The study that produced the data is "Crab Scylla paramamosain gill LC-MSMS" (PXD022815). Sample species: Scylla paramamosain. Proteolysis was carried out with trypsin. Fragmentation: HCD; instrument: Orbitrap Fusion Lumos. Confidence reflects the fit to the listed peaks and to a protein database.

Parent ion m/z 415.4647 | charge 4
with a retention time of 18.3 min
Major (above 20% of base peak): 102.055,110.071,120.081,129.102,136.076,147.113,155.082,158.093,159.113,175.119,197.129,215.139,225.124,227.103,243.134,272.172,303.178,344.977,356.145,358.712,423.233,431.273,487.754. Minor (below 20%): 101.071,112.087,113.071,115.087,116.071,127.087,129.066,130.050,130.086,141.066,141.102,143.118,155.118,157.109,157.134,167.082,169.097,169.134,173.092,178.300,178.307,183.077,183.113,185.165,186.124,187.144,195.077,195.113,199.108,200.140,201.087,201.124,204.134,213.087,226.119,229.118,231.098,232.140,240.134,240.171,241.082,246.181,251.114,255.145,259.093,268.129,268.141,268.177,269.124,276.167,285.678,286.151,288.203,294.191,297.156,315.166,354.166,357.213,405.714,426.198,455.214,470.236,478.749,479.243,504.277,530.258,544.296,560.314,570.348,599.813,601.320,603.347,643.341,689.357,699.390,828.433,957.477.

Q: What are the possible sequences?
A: ELEAELEEERKQR
Confidence: 0.99

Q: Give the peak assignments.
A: {"175.119": "y1", "303.178": "y2", "431.273": "y3", "294.191": "y4^2", "358.712": "y5^2", "423.233": "y6^2", "487.754": "y7^2", "544.296": "y8^2", "243.134": "b2", "157.109": "y1-18", "158.093": "y1-17", "286.151": "y2-17", "570.348": "y4-17", "285.678": "y4-17^2", "699.390": "y5-17", "828.433": "y6-17", "957.477": "y7-17", "478.749": "y7-18^2", "479.243": "y7-17^2", "599.813": "y9-18^2", "225.124": "b2-18", "354.166": "b3-18", "102.055": "a1", "215.139": "a2", "101.071": "immonium Q", "112.087": "immonium R-17"}

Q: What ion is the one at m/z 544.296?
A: Peak m/z 544.296 -> y8^2: the last 8 residues (LEEERKQR), charge 2+.

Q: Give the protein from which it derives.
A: Myosin motor domain-containing protein (O3P69_018921, A0AAW0SHC1), residues 1260 to 1272 (not unique: other genes encoding it, 1).

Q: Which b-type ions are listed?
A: b2.